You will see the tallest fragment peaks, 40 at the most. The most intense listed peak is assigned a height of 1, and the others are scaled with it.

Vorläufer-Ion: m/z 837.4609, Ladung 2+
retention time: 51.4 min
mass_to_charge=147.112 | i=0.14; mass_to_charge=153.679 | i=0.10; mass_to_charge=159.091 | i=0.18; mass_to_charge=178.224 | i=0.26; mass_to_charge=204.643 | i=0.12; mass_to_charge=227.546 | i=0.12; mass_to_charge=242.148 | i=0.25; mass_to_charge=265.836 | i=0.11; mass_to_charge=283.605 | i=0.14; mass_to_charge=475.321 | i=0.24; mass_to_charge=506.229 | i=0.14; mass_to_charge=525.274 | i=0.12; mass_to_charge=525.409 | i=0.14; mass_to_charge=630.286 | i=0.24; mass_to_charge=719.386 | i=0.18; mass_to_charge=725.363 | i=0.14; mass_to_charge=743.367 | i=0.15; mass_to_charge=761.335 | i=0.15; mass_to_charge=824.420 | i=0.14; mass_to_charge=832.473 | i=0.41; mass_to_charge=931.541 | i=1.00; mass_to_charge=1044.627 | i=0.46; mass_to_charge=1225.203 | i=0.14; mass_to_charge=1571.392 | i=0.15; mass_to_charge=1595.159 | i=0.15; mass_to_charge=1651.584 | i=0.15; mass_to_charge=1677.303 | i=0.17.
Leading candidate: GALSDWIVIEDSKIK
Certainty: confident
Alternative assignments: n/a
Elemental formula: C76H124N18O24 | Theoretical neutral mass: 1672.9036 Da | Precursor error: +2.2 ppm | Intensity explained: 62% | Species: Mycolicibacterium smegmatis
Interpreted peaks:
mass_to_charge=147.112 | i=0.14 | label=y1; mass_to_charge=153.679 | i=0.10 | label=n/a; mass_to_charge=159.091 | i=0.18 | label=imm. W; mass_to_charge=178.224 | i=0.26 | label=n/a; mass_to_charge=204.643 | i=0.12 | label=n/a; mass_to_charge=227.546 | i=0.12 | label=n/a; mass_to_charge=242.148 | i=0.25 | label=b3; mass_to_charge=265.836 | i=0.11 | label=n/a; mass_to_charge=283.605 | i=0.14 | label=n/a; mass_to_charge=475.321 | i=0.24 | label=y4; mass_to_charge=506.229 | i=0.14 | label=n/a; mass_to_charge=525.274 | i=0.12 | label=n/a; mass_to_charge=525.409 | i=0.14 | label=n/a; mass_to_charge=630.286 | i=0.24 | label=b6; mass_to_charge=719.386 | i=0.18 | label=y6; mass_to_charge=725.363 | i=0.14 | label=b7-H2O; mass_to_charge=743.367 | i=0.15 | label=b7; mass_to_charge=761.335 | i=0.15 | label=n/a; mass_to_charge=824.420 | i=0.14 | label=b8-H2O; mass_to_charge=832.473 | i=0.41 | label=y7; mass_to_charge=931.541 | i=1.00 | label=y8; mass_to_charge=1044.627 | i=0.46 | label=y9; mass_to_charge=1225.203 | i=0.14 | label=n/a; mass_to_charge=1571.392 | i=0.15 | label=n/a; mass_to_charge=1595.159 | i=0.15 | label=n/a; mass_to_charge=1651.584 | i=0.15 | label=n/a; mass_to_charge=1677.303 | i=0.17 | label=n/a.

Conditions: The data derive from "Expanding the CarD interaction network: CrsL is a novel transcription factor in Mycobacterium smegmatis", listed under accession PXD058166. Species: Mycolicibacterium smegmatis. The sample: material: cells; genotype: wild type (untagged); time: stationary phase (24 h); medium: Middlebrook 7H9 with 0.2% glycerol and 0.05% Tween 80; extract: anti-FLAG immunoprecipitation eluate. Enzyme used for proteolysis: trypsin. Acquisition: HCD on Orbitrap Fusion Lumos.